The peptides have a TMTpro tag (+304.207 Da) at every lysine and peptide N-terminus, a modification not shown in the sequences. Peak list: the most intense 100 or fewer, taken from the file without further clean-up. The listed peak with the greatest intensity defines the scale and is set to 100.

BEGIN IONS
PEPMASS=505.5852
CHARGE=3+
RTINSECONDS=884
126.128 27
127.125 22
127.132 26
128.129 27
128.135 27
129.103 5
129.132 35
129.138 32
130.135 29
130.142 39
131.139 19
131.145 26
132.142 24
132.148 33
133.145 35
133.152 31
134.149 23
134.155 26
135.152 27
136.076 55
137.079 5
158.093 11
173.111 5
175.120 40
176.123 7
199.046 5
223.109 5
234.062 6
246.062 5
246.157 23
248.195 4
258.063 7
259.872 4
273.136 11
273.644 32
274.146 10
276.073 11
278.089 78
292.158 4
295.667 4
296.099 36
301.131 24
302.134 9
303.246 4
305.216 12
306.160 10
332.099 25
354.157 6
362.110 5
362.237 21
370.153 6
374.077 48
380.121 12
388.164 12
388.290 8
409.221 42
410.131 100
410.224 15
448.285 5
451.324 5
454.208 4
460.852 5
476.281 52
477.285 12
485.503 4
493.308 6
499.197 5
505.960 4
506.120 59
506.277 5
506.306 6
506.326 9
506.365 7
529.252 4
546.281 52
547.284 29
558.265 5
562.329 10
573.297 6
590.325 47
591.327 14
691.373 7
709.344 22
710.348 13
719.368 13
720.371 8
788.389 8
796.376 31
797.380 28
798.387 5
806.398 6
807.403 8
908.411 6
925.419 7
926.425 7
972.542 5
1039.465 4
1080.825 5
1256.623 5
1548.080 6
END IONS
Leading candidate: GNNESYHYAR
Probability correct: 0.99
Mods: only the fixed ones | Monoisotopic mass: 1513.7234 Da | Error: +6.8 ppm | Intensity explained: 69% | Cleavages seen: 9 of 9 | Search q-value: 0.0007 | Precursor neutral mass: 1513.734 Da | Residues whose order the peaks leave open: none
Interpreted peaks:
* 126.128 = tag reporter
* 127.125 = tag reporter
* 127.132 = tag reporter
* 128.129 = tag reporter
* 128.135 = tag reporter
* 129.132 = tag reporter
* 129.138 = tag reporter
* 130.135 = tag reporter
* 130.142 = tag reporter
* 131.139 = tag reporter
* 131.145 = tag reporter
* 132.142 = tag reporter
* 132.148 = tag reporter
* 133.145 = tag reporter
* 133.152 = tag reporter
* 134.149 = tag reporter
* 134.155 = tag reporter
* 135.152 = tag reporter
* 136.076 = immonium Y
* 137.079 = immonium Y 13C
* 158.093 = y(1)-NH3
* 175.120 = y(1)
* 176.123 = y(1) 13C
* 246.157 = y(2)
* 273.136 = int YH-CO
* 273.644 = y(4)^2
* 274.146 = y(4)^2 13C
* 301.131 = int YH
* 302.134 = int YH 13C
* 305.216 = whole tag
* 362.237 = b(1)
* 370.153 = int SYH-H2O
* 388.164 = int SYH
* 409.221 = y(3)
* 410.224 = y(3) 13C
* 448.285 = a(2)
* 454.208 = y(7)-H2O^2
* 476.281 = b(2)
* 477.285 = b(2) 13C
* 529.252 = y(4)-NH3
* 546.281 = y(4)
* 547.284 = y(4) 13C
* 562.329 = a(3)
* 573.297 = b(3)-NH3
* 590.325 = b(3)
* 591.327 = b(3) 13C
* 691.373 = a(4)
* 709.344 = y(5)
* 710.348 = y(5) 13C
* 719.368 = b(4)
* 720.371 = b(4) 13C
* 788.389 = b(5)-H2O
* 796.376 = y(6)
* 797.380 = y(6) 13C
* 798.387 = y(6) 13C2
* 806.398 = b(5)
* 925.419 = y(7)
* 926.425 = y(7) 13C
* 1039.465 = y(8)

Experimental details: organism=Mus musculus. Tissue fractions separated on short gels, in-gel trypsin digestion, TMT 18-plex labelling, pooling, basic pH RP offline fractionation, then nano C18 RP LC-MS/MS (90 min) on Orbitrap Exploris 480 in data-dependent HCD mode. The sample: run type: fraction series; material: cerebellum; fraction: 30. Proteolytic enzyme: trypsin. Instrument and fragmentation method: Orbitrap Exploris 480, HCD.